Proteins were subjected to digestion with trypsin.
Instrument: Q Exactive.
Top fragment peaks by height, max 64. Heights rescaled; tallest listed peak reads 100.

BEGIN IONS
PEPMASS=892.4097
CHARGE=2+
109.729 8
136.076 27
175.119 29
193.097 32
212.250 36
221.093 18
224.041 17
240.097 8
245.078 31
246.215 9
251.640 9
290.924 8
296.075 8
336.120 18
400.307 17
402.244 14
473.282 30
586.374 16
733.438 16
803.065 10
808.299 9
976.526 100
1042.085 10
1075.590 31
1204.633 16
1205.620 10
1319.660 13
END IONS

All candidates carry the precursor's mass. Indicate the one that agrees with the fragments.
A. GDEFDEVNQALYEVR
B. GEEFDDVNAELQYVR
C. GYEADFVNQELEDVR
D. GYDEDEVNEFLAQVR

The answer is GYDEDEVNEFLAQVR, option D. Series b and y, matched ions: 1 for A, 1 for B, 2 for C and 12 for D.

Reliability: 0.99
Annotation: immonium Y at 136.076, y1 at 175.119, a2 at 193.097, b2 at 221.093, DE internal at 245.078, b3 at 336.120, y3 at 402.244, y4 at 473.282, y5 at 586.374, y6 at 733.438, b7 at 808.299, y8 at 976.526, y9 at 1075.590, y10 at 1204.633, y11 at 1319.660